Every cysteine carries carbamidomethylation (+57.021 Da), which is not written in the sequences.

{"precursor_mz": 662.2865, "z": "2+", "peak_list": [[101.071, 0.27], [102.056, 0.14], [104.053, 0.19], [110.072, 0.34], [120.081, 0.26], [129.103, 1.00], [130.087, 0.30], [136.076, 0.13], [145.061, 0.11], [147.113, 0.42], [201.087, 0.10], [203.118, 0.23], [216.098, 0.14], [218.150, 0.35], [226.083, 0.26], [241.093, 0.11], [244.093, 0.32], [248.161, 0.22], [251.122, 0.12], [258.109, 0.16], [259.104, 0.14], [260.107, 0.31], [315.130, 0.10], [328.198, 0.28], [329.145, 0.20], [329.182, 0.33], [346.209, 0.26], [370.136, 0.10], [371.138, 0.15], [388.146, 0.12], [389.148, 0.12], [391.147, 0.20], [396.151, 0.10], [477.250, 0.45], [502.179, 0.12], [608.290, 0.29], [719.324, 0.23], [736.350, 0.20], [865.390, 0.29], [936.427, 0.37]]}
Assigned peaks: 147.11: y1, 218.15: y2, 346.21: y3, 477.25: y4, 608.29: y5, 736.35: y6, 865.39: y7, 936.43: y8, 145.06: b2, 259.10: b3, 388.15: b4, 129.10: y1-H2O, 130.09: y1-NH3, 328.20: y3-H2O, 329.18: y3-NH3, 719.32: y6-NH3, 241.09: b3-H2O, 370.14: b4-H2O, 201.09: internal EA, 216.10: internal NE-CO, 226.08: internal NE-H2O, 244.09: internal NE, 258.11: internal EQ, 260.11: internal QM, 315.13: internal NEA, 329.15: internal AEQ, 371.14: internal EQM-H2O, 389.15: internal EQM, 391.15: internal QMM, 101.07: immonium Q, 102.06: immonium E, 104.05: immonium M
Hits:
1. GSNEAEQMMQAK: very high, 99%
Modifications: none
Elemental formula: C51H86N16O21S2
Backbone bonds with an ion: 10 of 11
Protein's organism: Neurospora crassa
Measured neutral mass: 1322.558 Da
Residues the ladder does not order: G1-S2

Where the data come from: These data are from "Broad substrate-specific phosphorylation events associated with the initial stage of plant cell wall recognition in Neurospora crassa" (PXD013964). The sample is from Neurospora crassa. The sample: strain: FGSC 2489; genotype: wild type; medium: Vogel's salts, pre-grown on 2% sucrose; treatment: D-galacturonic acid + L-rhamnose; dose: 1 mM each; time: 2 minute. Protein cleavage by trypsin. Run on Q Exactive.